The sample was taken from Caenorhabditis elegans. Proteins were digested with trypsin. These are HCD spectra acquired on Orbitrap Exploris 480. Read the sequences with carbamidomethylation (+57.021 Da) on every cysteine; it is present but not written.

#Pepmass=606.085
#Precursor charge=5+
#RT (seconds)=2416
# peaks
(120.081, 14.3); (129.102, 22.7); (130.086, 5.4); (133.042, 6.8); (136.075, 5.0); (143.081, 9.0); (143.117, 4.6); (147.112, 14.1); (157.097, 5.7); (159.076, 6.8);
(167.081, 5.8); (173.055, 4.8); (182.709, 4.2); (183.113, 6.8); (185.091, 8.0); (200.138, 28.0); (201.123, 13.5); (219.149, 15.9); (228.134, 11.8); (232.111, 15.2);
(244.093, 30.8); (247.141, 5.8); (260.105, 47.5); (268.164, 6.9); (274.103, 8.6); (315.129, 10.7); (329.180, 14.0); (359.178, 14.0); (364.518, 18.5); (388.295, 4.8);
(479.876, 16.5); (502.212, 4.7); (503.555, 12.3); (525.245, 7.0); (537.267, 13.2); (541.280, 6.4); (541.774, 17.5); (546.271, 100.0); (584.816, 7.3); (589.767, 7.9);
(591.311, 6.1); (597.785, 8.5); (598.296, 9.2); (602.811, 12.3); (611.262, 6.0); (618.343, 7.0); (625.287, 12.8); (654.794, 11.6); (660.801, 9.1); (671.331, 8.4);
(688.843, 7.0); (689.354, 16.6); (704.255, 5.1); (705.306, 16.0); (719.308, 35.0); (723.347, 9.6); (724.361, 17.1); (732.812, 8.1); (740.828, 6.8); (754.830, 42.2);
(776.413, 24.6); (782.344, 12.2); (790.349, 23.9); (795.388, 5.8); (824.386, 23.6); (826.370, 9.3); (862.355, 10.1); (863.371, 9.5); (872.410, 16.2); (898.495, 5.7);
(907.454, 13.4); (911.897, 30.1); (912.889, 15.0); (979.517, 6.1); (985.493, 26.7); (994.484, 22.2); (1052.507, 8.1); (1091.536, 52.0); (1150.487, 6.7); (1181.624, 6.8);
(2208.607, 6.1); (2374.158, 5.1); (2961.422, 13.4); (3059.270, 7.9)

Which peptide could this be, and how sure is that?
VCVFGDQHHLDEAAAGDIPSMSADDLKK, 99%

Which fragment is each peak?
y1 = 147.112, y3 = 388.295, y5 = 618.343, y7 = 776.413, y8 = 907.454, y9 = 994.484, y10 = 1091.536, y10++ = 546.271, y10+++ = 364.518, y11++ = 602.811, y13++ = 688.843, y14++ = 724.361, y16++ = 795.388, b2 = 260.105, b3 = 359.178, b11++ = 654.794, b12++ = 719.308, b12+++ = 479.876, b13++ = 754.830, b13+++ = 503.555, b14++ = 790.349, b17++ = 911.897, y1-H2O = 129.102, y1-NH3 = 130.086, y10-H2O++ = 537.267, a2 = 232.111, internal AA = 143.081, internal PS-CO = 157.097, internal SA = 159.076, internal PS-H2O = 167.081, internal GD = 173.055, internal PS = 185.091, internal VF-CO = 219.149, internal DQ = 244.093, internal VF = 247.141, internal SAD = 274.103, internal AAGD = 315.129, imm(F) = 120.081, imm(C(cam)) = 133.042